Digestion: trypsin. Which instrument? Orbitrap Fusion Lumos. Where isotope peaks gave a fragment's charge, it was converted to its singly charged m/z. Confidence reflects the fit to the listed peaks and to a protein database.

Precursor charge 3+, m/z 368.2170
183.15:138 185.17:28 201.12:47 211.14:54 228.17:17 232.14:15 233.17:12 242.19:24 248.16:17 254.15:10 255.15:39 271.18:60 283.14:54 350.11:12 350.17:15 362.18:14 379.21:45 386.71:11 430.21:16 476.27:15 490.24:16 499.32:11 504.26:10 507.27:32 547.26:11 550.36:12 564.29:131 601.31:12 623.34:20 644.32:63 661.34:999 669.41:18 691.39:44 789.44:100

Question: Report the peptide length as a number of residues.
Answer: A total of 10 residues.

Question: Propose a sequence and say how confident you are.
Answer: TVIKPGQFGR [0.99]

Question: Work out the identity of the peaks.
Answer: 201.12 is b2, 232.14 is y2, 242.19 is internal IK, 283.14 is internal PGQ, 362.18 is y3-NH3, 379.21 is y3, 386.71 is y7-NH3²⁺, 430.21 is internal PGQF, 490.24 is y4-NH3, 507.27 is y4, 547.26 is y5-NH3, 564.29 is y5, 644.32 is y6-NH3, 661.34 is y6, 789.44 is y7

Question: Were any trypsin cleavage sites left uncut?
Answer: No missed sites.

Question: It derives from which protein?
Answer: DNA-directed RNA polymerase I subunit RPA49 (RPA49, Q01080), residues 303 to 312.